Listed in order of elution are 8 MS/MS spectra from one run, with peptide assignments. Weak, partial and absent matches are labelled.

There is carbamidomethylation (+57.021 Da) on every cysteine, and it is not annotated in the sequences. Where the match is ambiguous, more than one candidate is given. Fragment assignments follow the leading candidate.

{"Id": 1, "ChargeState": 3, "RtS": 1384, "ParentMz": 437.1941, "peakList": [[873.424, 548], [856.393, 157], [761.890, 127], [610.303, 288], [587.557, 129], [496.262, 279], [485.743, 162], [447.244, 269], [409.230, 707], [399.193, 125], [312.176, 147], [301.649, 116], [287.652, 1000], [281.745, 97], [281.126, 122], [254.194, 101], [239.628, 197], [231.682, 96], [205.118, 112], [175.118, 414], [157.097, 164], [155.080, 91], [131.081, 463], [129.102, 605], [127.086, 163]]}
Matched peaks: y1 +R 175.118, y2 +H 312.176, y3 +P 409.230, y3++ 205.118, y4 +S 496.262, y5 +N 610.303, y4-H2O++ 239.628, y8-H3PO4 873.424, y9-H3PO4++ 485.743, a2 157.097, int(GP-CO) 127.086, int(GP) 155.080
Proposed peptides:
  PSGPPS(+79.97)PNSPHR [85%]
Chemical formula: C52H81N18O20P; Calculated monoisotopic mass: 1308.5612 Da; Matched intensity: 49%; Cleavages seen: 5 of 11; Source protein: Serine/threonine-protein kinase MRCK beta (CDC42BPB, Q9Y5S2); Residues: 1685-1696; Protein's organism: Homo sapiens; Stretches of unproven order: P1-P7

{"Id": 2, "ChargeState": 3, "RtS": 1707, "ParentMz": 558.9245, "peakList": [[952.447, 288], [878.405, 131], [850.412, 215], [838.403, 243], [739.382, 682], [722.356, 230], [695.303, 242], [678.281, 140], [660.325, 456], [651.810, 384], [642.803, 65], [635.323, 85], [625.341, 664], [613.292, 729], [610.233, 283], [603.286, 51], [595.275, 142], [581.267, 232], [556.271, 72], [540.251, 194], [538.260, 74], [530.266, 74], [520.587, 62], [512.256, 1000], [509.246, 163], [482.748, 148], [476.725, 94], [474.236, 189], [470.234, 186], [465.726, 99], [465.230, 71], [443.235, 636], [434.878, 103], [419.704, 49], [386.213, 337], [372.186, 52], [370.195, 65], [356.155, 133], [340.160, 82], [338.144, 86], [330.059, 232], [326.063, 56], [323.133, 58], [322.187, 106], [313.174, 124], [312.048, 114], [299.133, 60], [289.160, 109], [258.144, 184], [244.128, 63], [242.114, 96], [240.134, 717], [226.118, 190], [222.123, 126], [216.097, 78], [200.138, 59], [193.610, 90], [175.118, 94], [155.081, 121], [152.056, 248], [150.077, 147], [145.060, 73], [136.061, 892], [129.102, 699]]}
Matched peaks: y1 +R 175.118, y3 +GG 289.160, y4 +P 386.213, y4++ 193.610, y5 +G 443.235, y5++ 222.123, y6 +S(+79.97) 610.233, b2 +KE 258.144, b6 556.271, b7 +G 613.292, b9 +PQ 838.403, b9++ 419.704, b10 +N 952.447, b10++ 476.725, y6-H3PO4 512.256, y7-H3PO4 625.341, y7-H3PO4++ 313.174, y8-H3PO4 739.382, y8-H3PO4++ 370.195, y10-H3PO4++ 482.748, y15-H3PO4++ 660.325, b2-H2O 240.134, b6-H2O 538.260, int(GS) 145.060, int(PG) 155.081, int(PQ) 226.118, int(PGS) 242.114, int(PGSG) 299.133, int(PQN) 340.160, int(PGSGG) 356.155
Proposed peptides:
  KEPGSGGPQNLS(+79.97)GPGGR [99%]
Chemical formula: C65H108N23O27P; Calculated monoisotopic mass: 1673.7523 Da; Matched intensity: 57%; Cleavages seen: 10 of 16; Source protein: Nonsense-mediated mRNA decay factor SMG9 (SMG9, Q9H0W8); Residues: 21-37; Protein's organism: Homo sapiens; Stretches of unproven order: K1-E2, P3-G6, P8-Q9

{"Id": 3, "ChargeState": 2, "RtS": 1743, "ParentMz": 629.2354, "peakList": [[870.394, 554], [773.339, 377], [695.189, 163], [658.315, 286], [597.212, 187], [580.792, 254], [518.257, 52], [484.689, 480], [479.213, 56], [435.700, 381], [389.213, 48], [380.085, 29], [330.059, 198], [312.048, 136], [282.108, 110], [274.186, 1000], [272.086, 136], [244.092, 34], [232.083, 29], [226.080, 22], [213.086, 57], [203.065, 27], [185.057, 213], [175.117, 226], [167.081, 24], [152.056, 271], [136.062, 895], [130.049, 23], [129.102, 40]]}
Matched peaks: y1 +R 175.117, y2 +V 274.186, y3 +D 389.213, y4 +E 518.257, y8++ 484.689, b2 +DS 203.065, y6-H3PO4 658.315, y7-H3PO4 773.339, y8-H3PO4 870.394, y8-H3PO4++ 435.700, y9-H3PO4++ 479.213, b2-H2O 185.057, b3-H2O 272.086, int(PD) 213.086, int(PDS(+79.97)) 380.085, int(PDS(+79.97)AED) 695.189
Proposed peptides:
  DSSPDS(+79.97)AEDVR [99%]
Chemical formula: C45H73N14O26P; Calculated monoisotopic mass: 1256.4558 Da; Matched intensity: 65%; Cleavages seen: 6 of 10; Stretches of unproven order: D1-S2, P4-A7

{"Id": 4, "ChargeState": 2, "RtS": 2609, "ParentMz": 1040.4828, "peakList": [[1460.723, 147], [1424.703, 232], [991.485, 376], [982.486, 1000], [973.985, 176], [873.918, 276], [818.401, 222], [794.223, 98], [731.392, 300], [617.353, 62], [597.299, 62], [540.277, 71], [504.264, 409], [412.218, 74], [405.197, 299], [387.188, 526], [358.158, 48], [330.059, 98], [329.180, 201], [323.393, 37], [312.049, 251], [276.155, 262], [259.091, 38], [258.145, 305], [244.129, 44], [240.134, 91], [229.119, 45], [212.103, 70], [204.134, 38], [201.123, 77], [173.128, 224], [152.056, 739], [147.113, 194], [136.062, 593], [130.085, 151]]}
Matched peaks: y1 +K 147.113, y2 +E 276.155, y3 +E 405.197, y4 +V 504.264, y5 +I 617.353, y6 +N 731.392, b2 +SL 201.123, b3 +Q 329.180, y1-NH3 130.085, y2-H2O 258.145, y3-H2O 387.188, y13-H3PO4 1424.703, b4-H2O 412.218, b5-H2O 540.277, b6-H2O 597.299, a2 173.128, p-H3PO4++ 991.485, int(VE) 229.119, int(EE) 259.091, int(VEE) 358.158
Proposed peptides:
  SLQTQGSS(+79.97)HETLNIVEEK [55%]
  SLQTQGS(+79.97)SHETLNIVEEK [30%]
  SLQTQGSSHET(+79.97)LNIVEEK [10%]
  SLQT(+79.97)QGSSHETLNIVEEK [5%]
Same sequence; the site is what is uncertain.
Source protein: Band 4.1-like protein 2 (EPB41L2, O43491); Residues: 676-693; Protein's organism: Homo sapiens

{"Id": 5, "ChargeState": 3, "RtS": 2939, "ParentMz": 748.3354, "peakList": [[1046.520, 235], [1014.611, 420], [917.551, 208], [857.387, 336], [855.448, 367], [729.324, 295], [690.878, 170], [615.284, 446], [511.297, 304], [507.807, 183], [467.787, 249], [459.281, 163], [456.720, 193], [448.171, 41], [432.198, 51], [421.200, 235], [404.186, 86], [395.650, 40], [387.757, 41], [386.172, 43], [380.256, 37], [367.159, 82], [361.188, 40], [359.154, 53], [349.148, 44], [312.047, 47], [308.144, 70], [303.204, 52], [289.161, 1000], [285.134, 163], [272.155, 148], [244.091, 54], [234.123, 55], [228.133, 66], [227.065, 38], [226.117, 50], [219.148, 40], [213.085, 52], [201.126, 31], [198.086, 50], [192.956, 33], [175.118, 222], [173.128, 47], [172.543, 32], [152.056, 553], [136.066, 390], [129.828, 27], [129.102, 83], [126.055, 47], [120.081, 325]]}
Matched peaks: y1 +R 175.118, y2 +N 289.161, y3 +N(+0.98) 404.186, y5 +PN 615.284, y5++ 308.144, y6 +N 729.324, y7 +Q 857.387, b2 +QD 244.091, b2-NH3 227.065, int(NFV) 361.188, F immonium 120.081
Proposed peptides:
  QDSSTGSYSINFVQNPNN(+0.98)NR [85%]
Chemical formula: C92H139N29O37; Calculated monoisotopic mass: 2241.9887 Da; Matched intensity: 36%; Cleavages seen: 7 of 19; Source protein: Tetratricopeptide repeat protein 1 (TTC1, Q99614); Residues: 273-292; Protein's organism: Homo sapiens; Stretches of unproven order: Q1-D2, S3-V13, P16-N17

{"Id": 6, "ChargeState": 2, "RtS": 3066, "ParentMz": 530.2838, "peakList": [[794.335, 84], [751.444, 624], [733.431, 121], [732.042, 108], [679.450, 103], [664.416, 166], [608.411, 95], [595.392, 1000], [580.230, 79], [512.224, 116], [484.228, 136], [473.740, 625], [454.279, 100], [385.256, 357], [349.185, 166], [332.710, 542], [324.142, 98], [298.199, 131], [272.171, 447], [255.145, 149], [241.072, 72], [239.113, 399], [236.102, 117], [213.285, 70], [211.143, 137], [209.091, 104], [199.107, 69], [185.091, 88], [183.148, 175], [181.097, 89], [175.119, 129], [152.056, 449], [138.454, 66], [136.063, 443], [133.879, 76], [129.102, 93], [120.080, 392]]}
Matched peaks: y1 +R 175.119, y2 +P 272.171, y3 +L 385.256, y5 +PL 595.392, y5++ 298.199, y8++ +PSS(+79.97) 473.740, b2 +LP 211.143, y2-NH3 255.145, y6-H3PO4 664.416, y6-H3PO4++ 332.710, y7-H3PO4 751.444, a2 183.148, int(PS) 185.091
Proposed peptides:
  LPSS(+79.97)PLLPR [98%]
Chemical formula: C45H79N12O15P; Calculated monoisotopic mass: 1058.5525 Da; Matched intensity: 56%; Cleavages seen: 6 of 8; Source protein: Protein TANC1 (TANC1, Q9C0D5); Residues: 64-72; Protein's organism: Homo sapiens; Stretches of unproven order: S3-S4, P5-L6

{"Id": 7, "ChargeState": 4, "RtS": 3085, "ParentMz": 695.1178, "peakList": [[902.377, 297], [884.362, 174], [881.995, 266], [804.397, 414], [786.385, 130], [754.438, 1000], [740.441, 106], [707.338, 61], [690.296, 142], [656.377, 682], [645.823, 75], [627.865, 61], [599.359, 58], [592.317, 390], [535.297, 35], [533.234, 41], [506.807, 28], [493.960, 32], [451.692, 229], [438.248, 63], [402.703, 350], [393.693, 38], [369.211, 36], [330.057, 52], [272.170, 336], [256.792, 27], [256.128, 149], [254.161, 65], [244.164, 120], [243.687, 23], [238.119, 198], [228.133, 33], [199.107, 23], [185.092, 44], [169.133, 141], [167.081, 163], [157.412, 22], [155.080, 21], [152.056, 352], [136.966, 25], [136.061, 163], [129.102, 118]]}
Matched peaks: y2 +PR 272.170, y6 690.296, y8 +PN(+0.98) 902.377, y8++ 451.692, b11++ 599.359, b12++ +G 627.865, b13++ +G 656.377, b15++ +PV 754.438, b18++ +PSA 881.995, y2-H2O 254.161, y4-H3PO4 438.248, y5-H3PO4 535.297, y6-H3PO4 592.317, y7-H3PO4 707.338, y8-H3PO4 804.397, y8-H2O 884.362, y8-H3PO4++ 402.703, int(GP) 155.080, int(SP-H2O) 167.081, int(SP) 185.092, int(LGG) 228.133, int(PSA-H2O) 238.119, int(PSA) 256.128, int(PSAL) 369.211
Proposed peptides:
  NKPRPPPLSPLGGPVPSALPN(+0.98)GPPS(+79.97)PR [90%]
Chemical formula: C122H198N35O37P; Calculated monoisotopic mass: 2776.4425 Da; Matched intensity: 78%; Cleavages seen: 8 of 26; Source protein: Cdc42-interacting protein 4 (TRIP10, Q15642); Residues: 327-353; Protein's organism: Homo sapiens; Stretches of unproven order: N1-L11, P14-V15, P16-A18, P20-N21, G22-S25, P26-R27

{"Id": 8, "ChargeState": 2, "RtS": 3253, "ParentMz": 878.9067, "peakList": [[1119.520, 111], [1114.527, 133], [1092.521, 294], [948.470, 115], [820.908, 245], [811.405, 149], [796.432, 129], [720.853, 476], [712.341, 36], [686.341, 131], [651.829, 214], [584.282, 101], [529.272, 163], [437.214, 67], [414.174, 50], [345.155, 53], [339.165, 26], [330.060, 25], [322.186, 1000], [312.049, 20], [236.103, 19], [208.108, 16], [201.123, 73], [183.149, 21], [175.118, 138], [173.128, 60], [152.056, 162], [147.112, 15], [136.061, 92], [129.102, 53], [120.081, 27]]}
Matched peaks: y1 +R 175.118, y2 +F 322.186, y3 +D 437.214, y4 +F 584.282, y6 +QV 811.405, y7 +H 948.470, y9 +GS 1092.521, y11++ +PL 651.829, b2 +IS 201.123, y12-H3PO4++ 686.341, a2 173.128, F immonium 120.081
Proposed peptides:
  ISSS(+79.97)PLGSHQVFDFR [95%]
Chemical formula: C75H114N21O26P; Calculated monoisotopic mass: 1755.7981 Da; Matched intensity: 56%; Cleavages seen: 9 of 14; Source protein: Protein TANC2 (TANC2, Q9HCD6); Residues: 1455-1469; Protein's organism: Homo sapiens; Stretches of unproven order: I1-S2, S3-S4, P5-L6, G7-S8, Q10-V11

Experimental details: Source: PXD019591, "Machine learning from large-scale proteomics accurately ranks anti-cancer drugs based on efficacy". The sample was prepared from Homo sapiens. Conditions of this sample: material: cancer cell line. The peptides come from proteins digested with trypsin. Recorded on Q Exactive Plus.